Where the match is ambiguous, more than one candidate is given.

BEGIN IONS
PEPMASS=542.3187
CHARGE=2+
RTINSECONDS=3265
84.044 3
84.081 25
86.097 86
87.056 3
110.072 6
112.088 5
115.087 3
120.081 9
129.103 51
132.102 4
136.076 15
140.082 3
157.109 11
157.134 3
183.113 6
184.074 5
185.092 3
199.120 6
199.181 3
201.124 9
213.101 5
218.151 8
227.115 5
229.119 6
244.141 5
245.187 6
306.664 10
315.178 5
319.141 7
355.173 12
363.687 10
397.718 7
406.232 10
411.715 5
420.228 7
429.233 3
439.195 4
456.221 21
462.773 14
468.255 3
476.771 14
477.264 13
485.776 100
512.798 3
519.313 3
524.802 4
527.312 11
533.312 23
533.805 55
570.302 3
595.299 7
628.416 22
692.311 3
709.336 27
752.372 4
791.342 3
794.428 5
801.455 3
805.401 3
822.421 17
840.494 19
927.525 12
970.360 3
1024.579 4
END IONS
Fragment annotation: [(86.097, "immonium L/I"), (533.805, "parent-NH3++"), (709.336, "b(6)-NH3"), (533.312, "parent-H2O++"), (628.416, "y(5)"), (456.221, "b(4)"), (840.494, "y(7)"), (822.421, "b(7)-NH3"), (476.771, "b(8)++"), (355.173, "b(6)-NH3++"), (927.525, "y(8)"), (363.687, "b(6)++"), (306.664, "b(5)++"), (420.228, "b(7)++"), (595.299, "b(5)-NH3"), (245.187, "y(2)"), (112.088, "immonium R-NH3"), (227.115, "b(2)-NH3"), (411.715, "b(7)-NH3++"), (244.141, "b(2)"), (132.102, "y(1)"), (439.195, "b(4)-NH3"), (468.255, "b(8)-NH3++"), (87.056, "immonium N"), (185.092, "int. SP")]
Top candidate: RSPDRNLLL
Match probability: 99%
PTMs: none | Chemical formula: C46H82N16O14 | Calculated monoisotopic mass: 1082.6196 Da | Cleavages seen: 7 of 8 | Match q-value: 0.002 | Protein: Ubiquitin conjugation factor E4 B (UBE4B, O95155) | Protein positions: 237-245 | Observed mass: 1082.623 Da | Order not shown by the fragments: P3-D4

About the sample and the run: The origin of the sample is Homo sapiens. The sample: extract: MHC class I immunoprecipitated peptides. Digestion protocol: none (no protease). These spectra were measured on orbitrap.